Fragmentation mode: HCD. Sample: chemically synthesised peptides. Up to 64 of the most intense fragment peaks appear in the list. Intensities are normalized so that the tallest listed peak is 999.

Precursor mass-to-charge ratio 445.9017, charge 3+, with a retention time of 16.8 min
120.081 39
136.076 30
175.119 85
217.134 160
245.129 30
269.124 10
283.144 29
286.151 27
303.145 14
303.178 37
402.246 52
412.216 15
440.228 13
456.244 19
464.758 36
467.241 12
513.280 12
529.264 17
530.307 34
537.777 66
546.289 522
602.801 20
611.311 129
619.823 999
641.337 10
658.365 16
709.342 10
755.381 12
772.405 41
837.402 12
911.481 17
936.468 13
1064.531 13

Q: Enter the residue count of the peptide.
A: A total of 10 residues.

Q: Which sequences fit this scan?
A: PFYRNQQVQR - 99%

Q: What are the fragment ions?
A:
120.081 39 imm F
136.076 30 imm Y
175.119 85 y1
217.134 160 a2
245.129 30 b2
269.124 10 unassigned
283.144 29 unassigned
286.151 27 y2-NH3
303.145 14 unassigned
303.178 37 y2
402.246 52 y3
412.216 15 unassigned
440.228 13 parent-NH3^3+
456.244 19 y7-NH3^2+
464.758 36 y7^2+
467.241 12 int FYR
513.280 12 y4-NH3
529.264 17 unassigned
530.307 34 y4
537.777 66 y8-NH3^2+
546.289 522 y8^2+
602.801 20 unassigned
611.311 129 y9-NH3^2+
619.823 999 y9^2+
641.337 10 y5-NH3
658.365 16 y5
709.342 10 unassigned
755.381 12 y6-NH3
772.405 41 y6
837.402 12 unassigned
911.481 17 y7-NH3
936.468 13 unassigned
1064.531 13 unassigned

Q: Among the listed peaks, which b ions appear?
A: b2.

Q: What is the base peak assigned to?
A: The peak at m/z 619.823 is y9^2+: the last 9 residues (FYRNQQVQR), charge 2+.

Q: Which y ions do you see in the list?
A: y1, y2, y3, y4, y5, y6, y7, y8 and y9.

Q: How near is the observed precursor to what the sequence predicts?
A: Expected m/z 445.9021; deviation -0.8 ppm.